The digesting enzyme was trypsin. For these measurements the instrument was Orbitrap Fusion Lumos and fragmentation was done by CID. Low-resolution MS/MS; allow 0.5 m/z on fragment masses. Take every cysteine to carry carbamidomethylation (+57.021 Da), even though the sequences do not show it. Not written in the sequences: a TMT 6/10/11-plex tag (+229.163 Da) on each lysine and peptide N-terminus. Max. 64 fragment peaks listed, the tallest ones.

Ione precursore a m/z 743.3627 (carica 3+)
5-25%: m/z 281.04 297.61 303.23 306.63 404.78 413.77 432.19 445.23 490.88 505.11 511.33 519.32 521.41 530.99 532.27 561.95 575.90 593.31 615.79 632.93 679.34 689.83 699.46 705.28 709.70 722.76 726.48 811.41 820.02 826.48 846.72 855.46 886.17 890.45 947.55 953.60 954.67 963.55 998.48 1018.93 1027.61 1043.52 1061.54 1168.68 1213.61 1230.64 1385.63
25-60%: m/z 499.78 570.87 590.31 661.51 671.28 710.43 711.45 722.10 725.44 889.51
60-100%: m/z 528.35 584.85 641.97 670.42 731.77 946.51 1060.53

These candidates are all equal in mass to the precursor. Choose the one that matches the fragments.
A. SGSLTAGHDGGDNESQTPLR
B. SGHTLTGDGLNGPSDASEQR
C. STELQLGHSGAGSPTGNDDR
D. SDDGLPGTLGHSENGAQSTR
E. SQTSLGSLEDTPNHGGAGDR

B

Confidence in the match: confident
Peak assignments: 303.23 [y2], 306.63 [b4++], 413.77 [b6++], 432.19 [y3], 445.23 [y8++], 499.78 [b8++], 511.33 [b3], 519.32 [y4], 528.35 [b9++], 530.99 [y10++], 575.90 [b10-H2O++], 584.85 [b10++], 590.31 [y5], 615.79 [y12++], 632.93 [b11-H2O++], 641.97 [b11++], 661.51 [b12-H2O++], 670.42 [b12++], 705.28 [y6], 725.44 [b5], 726.48 [b5 13C], 820.02 [b15++], 826.48 [b6], 855.46 [b16++], 889.51 [y8], 890.45 [y8 13C], 946.51 [y9], 954.67 [b18-H2O++], 963.55 [b18++], 998.48 [b8], 1027.61 [b19++ or a9], 1043.52 [y10-NH3], 1060.53 [y10], 1061.54 [y10 13C], 1168.68 [b10], 1213.61 [y12-NH3], 1230.64 [y12], 1385.63 [y14-NH3]